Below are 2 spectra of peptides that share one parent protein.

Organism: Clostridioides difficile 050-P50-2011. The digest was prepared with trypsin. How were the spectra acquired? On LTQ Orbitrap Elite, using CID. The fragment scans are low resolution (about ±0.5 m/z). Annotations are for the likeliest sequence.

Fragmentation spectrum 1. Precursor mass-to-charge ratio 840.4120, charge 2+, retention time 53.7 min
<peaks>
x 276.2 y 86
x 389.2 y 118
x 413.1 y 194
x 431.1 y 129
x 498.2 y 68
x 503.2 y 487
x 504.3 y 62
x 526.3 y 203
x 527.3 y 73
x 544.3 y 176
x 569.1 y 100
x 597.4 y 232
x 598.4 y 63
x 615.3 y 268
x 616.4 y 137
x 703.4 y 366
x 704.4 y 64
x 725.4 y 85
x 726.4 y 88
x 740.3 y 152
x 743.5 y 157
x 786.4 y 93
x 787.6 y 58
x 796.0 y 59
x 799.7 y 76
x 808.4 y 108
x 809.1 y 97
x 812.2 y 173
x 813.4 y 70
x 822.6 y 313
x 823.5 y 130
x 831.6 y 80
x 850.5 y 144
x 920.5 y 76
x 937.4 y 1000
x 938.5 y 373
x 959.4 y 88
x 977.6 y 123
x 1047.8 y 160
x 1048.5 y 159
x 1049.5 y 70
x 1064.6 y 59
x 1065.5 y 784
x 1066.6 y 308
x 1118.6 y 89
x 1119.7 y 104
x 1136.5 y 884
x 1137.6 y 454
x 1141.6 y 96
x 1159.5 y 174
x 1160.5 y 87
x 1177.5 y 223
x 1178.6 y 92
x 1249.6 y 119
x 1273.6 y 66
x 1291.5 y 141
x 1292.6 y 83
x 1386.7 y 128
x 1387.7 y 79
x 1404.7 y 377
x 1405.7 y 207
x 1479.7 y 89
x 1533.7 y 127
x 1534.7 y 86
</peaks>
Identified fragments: [(276.2, "y2+"), (389.2, "y3+"), (503.2, "y4+"), (616.4, "y5+"), (703.4, "y6+"), (850.5, "y7+"), (937.4, "y8+"), (1065.5, "y9+"), (1136.5, "y10+"), (1249.6, "y11+"), (1479.7, "y13+"), (740.3, "y13++"), (431.1, "b4+"), (544.3, "b5+"), (615.3, "b6+"), (743.5, "b7+"), (1064.6, "b10+"), (1177.5, "b11+"), (1291.5, "b12+"), (1404.7, "b13+"), (1533.7, "b14+"), (920.5, "y8-NH3+"), (1048.5, "y9-NH3+"), (413.1, "b4-H2O+"), (526.3, "b5-H2O+"), (597.4, "b6-H2O+"), (725.4, "b7-H2O+"), (959.4, "b9-H2O+"), (1159.5, "b11-H2O+"), (1273.6, "b12-H2O+"), (1386.7, "b13-H2O+"), (831.6, "p-H2O++"), (504.3, "y4+ 13C"), (527.3, "b5-H2O+ 13C"), (704.4, "y6+ 13C"), (938.5, "y8+ 13C"), (1049.5, "y9-NH3+ 13C"), (1066.6, "y9+ 13C"), (1137.6, "y10+ 13C"), (1178.6, "b11+ 13C"), (1292.6, "b12+ 13C"), (1405.7, "b13+ 13C"), (1534.7, "b14+ 13C")]
Best candidate: SIDDLAQSM(+15.99)SLNIEK
Estimated confidence: very strong, 99%
Close rivals: -

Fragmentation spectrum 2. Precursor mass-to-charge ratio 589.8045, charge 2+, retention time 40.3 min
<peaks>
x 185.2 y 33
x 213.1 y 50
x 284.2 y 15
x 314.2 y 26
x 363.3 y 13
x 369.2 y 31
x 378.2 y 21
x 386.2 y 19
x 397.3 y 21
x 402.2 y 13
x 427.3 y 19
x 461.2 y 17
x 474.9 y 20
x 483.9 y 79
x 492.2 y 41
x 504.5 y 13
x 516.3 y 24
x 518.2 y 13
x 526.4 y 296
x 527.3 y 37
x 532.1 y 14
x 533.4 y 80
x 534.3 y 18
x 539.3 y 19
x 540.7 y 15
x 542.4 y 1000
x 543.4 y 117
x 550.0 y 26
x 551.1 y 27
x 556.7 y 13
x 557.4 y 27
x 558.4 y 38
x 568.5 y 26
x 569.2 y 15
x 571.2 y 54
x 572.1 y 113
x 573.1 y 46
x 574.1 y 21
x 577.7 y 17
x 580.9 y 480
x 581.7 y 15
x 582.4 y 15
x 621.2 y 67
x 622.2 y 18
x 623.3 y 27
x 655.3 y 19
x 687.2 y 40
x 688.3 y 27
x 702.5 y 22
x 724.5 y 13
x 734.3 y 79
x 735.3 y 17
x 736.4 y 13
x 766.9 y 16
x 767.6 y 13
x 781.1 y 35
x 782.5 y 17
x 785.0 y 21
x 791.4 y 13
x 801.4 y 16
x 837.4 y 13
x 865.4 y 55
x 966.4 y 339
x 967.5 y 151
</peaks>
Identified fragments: [(492.2, "y4+"), (621.2, "y5+"), (734.3, "y6+"), (865.4, "y7+"), (966.4, "y8+"), (483.9, "y8++"), (533.4, "y9++"), (213.1, "b2+"), (314.2, "b3+"), (558.4, "b5+"), (687.2, "b6+"), (185.2, "a2+"), (580.9, "p-H2O++"), (622.2, "y5+ 13C"), (735.3, "y6+ 13C"), (967.5, "y8+ 13C")]
Best candidate: IVTMIEESEK
Estimated confidence: very strong, 99%
Close rivals: -

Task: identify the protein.
Cd(2+)-exporting ATPase (copA_2, A0AB74R8D6).

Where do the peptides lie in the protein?
SIDDLAQSMSLNIEK (183-197), IVTMIEESEK (288-297).

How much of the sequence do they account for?
The sequence coverage is 25 of 699 residues, equal to 4%.